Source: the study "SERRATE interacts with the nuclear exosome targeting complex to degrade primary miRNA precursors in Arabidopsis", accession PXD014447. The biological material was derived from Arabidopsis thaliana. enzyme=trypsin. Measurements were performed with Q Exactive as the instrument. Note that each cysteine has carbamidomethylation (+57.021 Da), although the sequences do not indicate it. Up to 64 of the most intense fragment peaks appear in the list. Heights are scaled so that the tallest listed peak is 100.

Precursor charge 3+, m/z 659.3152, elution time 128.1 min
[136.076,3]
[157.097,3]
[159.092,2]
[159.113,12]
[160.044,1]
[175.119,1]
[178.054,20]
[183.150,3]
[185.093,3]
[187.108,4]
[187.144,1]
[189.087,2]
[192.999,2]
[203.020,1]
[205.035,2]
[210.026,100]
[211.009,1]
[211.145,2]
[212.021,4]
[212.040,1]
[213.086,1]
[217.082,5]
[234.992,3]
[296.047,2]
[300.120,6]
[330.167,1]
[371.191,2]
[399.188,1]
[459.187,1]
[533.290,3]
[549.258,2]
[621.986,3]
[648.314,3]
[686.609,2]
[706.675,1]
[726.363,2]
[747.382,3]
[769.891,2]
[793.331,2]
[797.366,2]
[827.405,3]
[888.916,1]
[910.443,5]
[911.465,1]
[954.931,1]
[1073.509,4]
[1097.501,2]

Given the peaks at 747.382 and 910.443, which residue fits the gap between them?
Gap 163.061: tyrosine (Y), residue mass 163.063.

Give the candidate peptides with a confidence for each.
SPDVFDNKYYVDLMNR
Confidence: 0.99

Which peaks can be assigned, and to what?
{"imm Y": 136.076, "a2": 157.097, "y1": 175.119, "b2": 185.093, "b3": 300.120, "a4": 371.191, "b4": 399.188, "y4": 533.290, "y5": 648.314, "y6": 747.382, "y7": 910.443, "y8": 1073.509}